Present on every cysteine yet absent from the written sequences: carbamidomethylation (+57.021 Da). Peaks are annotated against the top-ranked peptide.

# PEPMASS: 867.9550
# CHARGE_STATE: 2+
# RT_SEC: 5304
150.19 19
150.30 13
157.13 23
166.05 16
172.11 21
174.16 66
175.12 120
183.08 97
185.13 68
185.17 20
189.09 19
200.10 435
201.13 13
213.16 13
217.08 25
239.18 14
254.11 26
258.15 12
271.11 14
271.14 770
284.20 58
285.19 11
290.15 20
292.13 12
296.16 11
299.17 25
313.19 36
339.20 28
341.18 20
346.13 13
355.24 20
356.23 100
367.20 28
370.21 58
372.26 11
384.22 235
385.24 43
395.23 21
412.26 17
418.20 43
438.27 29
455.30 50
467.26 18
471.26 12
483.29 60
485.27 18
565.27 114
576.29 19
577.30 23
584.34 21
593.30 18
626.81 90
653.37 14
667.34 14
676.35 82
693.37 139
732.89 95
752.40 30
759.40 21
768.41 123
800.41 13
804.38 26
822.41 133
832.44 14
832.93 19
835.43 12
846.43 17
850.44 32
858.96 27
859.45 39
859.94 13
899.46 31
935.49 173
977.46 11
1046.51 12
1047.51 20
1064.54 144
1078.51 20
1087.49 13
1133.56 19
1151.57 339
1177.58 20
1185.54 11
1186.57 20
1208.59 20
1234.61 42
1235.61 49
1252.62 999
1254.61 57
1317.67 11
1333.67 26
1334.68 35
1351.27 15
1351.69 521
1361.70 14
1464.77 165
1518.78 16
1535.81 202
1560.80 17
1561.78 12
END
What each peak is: 175.12 y1+, 290.15 y2+, 418.20 y3+, 565.27 y4+, 693.37 y5+, 822.41 y6+, 935.49 y7+, 1064.54 y8+, 1151.57 y9+, 576.29 y9++, 1252.62 y10+, 626.81 y10++, 1351.69 y11+, 676.35 y11++, 1464.77 y12+, 732.89 y12++, 1535.81 y13+, 768.41 y13++, 832.44 y14++, 200.10 b2+, 271.14 b3+, 384.22 b4+, 483.29 b5+, 584.34 b6+, 800.41 b8+, 1560.80 b14+, 1047.51 y8-NH3+, 1133.56 y9-H2O+, 1234.61 y10-H2O+, 1333.67 y11-H2O+, 667.34 y11-H2O++, 1518.78 y13-NH3+, 759.40 y13-H2O++, 183.08 b2-NH3+, 254.11 b3-NH3+, 367.20 b4-NH3+, 653.37 b7-H2O+, 577.30 b11-NH3++, 172.11 a2+, 356.23 a4+, 455.30 a5+, 858.96 precursor-H2O++, 859.45 precursor-NH3++, 157.13 internal AL-CO, 185.13 internal AL, 185.17 internal LV-CO, 189.09 internal TS, 213.16 internal LV, 217.08 internal SE, 258.15 internal EK, 284.20 internal ALV, 313.19 internal QAL, 412.26 internal QALV, 1235.61 y10-H2O+ 13C, 1334.68 y11-H2O+ 13C
Sequence: AQALVTSELEKFQDR
P(correct): 99%
Calculated mass: 1733.8948 Da | Mass error: +0.4 ppm | Share of listed intensity explained: 87% | Source protein: Protein FAM136A (FAM136A, Q96C01) | Observed mass: 1733.895 Da | Order not fixed by the main ion series: none

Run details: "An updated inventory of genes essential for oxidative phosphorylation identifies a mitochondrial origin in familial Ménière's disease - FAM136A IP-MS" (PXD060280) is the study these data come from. The sample originates from Homo sapiens. The peptides come from proteins digested with trypsin. Recorded with HCD fragmentation (instrument: Orbitrap Exploris 480).